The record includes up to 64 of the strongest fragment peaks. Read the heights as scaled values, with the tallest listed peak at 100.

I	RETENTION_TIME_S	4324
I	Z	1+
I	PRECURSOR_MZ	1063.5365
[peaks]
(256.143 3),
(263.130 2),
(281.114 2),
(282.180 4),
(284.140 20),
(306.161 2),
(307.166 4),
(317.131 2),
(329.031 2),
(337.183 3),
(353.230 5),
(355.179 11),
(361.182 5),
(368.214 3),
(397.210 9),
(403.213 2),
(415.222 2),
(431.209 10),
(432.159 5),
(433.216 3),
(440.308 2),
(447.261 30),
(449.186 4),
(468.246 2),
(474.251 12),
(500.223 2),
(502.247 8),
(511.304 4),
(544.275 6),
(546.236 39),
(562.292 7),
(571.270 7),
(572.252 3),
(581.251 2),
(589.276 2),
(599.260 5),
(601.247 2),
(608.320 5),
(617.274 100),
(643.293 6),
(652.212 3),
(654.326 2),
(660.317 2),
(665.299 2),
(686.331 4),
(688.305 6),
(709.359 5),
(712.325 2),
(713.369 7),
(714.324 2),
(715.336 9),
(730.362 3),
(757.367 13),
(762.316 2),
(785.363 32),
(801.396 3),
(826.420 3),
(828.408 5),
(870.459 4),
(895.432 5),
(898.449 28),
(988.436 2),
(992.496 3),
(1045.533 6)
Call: APWFDPAIF, secure, 99%
Modified residues: none
Chemical formula: C55H70N10O12
Theoretical neutral mass: 1062.5175 Da
Mass error: +11.1 ppm
Protein's organism: Homo sapiens
Order not shown by the fragments: none
Peak assignments: y4 at 447.261, y5 at 562.292, y6 at 709.359, y7 at 895.432, y8 at 992.496, b3 at 355.179, b4 at 502.247, b5 at 617.274, b6 at 714.324, b7 at 785.363, b8 at 898.449, y5-H2O at 544.275, b5-H2O at 599.260, a4 at 474.251, a5 at 589.276, a6 at 686.331, a7 at 757.367, a8 at 870.459, internal PW-CO at 256.143, internal PAI at 282.180, internal PW at 284.140, internal DPAI at 397.210, internal PWF at 431.209, internal WFD at 449.186, internal PWFD at 546.236, internal PWFDP at 643.293

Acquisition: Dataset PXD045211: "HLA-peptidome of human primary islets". Biological source: Homo sapiens. The study asks how interferon-alpha changes the HLA class I peptide repertoire presented by pancreatic beta cells, relevant to type 1 diabetes. This dataset holds the validation arm: HLA-I-bound peptides eluted from untreated primary human islet preparations from two non-diabetic donors, each injected twice. Conditions of this sample: material: pancreatic islets; clinical group: non-diabetic donor; treatment: none (untreated); extract: HLA class I-bound peptides (W6/32 immunoprecipitation). Protease digestion: not performed. Which instrument? timsTOF SCP.